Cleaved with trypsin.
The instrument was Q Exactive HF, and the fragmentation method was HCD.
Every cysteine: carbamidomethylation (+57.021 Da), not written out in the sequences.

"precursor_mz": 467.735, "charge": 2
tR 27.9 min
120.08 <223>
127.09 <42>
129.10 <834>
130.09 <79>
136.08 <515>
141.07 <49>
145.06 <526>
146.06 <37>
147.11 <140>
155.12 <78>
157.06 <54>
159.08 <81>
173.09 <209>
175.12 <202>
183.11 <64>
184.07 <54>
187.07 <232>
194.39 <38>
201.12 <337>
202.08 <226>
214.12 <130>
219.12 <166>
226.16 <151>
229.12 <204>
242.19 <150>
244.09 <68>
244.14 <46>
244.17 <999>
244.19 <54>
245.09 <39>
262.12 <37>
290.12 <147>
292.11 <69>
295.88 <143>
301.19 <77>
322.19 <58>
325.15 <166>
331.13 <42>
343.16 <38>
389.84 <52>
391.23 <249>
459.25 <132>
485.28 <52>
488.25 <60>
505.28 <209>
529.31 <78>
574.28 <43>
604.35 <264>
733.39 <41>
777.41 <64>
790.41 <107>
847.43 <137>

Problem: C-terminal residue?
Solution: K = lysine.

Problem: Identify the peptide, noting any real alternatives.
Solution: SGGEVNFPK
Confidence: 99%

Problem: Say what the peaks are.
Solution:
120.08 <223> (imm. F)
127.09 <42> (?)
129.10 <834> (y1-H2O)
130.09 <79> (y1-NH3)
136.08 <515> (?)
141.07 <49> (?)
145.06 <526> (b2)
146.06 <37> (b2 13C)
147.11 <140> (y1)
155.12 <78> (?)
157.06 <54> (?)
159.08 <81> (GE-CO internal)
173.09 <209> (?)
175.12 <202> (?)
183.11 <64> (?)
184.07 <54> (b3-H2O)
187.07 <232> (GE internal)
194.39 <38> (?)
201.12 <337> (EV-CO internal)
202.08 <226> (b3)
214.12 <130> (VN internal)
219.12 <166> (?)
226.16 <151> (y2-H2O)
229.12 <204> (EV internal)
242.19 <150> (?)
244.09 <68> (GGE internal)
244.14 <46> (?)
244.17 <999> (y2)
244.19 <54> (?)
245.09 <39> (?)
262.12 <37> (NF internal)
290.12 <147> (?)
292.11 <69> (?)
295.88 <143> (?)
301.19 <77> (?)
322.19 <58> (?)
325.15 <166> (EVN-H2O internal)
331.13 <42> (b4)
343.16 <38> (EVN internal)
389.84 <52> (?)
391.23 <249> (y3)
459.25 <132> (?)
485.28 <52> (?)
488.25 <60> (y4-NH3)
505.28 <209> (y4)
529.31 <78> (?)
574.28 <43> (?)
604.35 <264> (y5)
733.39 <41> (y6)
777.41 <64> (?)
790.41 <107> (y7)
847.43 <137> (y8)

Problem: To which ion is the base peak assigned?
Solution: The peak at m/z 244.17 is assigned to y2, which represents the last 2 residues (PK), charge 1+.

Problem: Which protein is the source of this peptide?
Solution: At3g63160 (OEP6, Q9M1X3), residues 5 to 13.

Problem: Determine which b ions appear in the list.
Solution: b2, b3 and b4.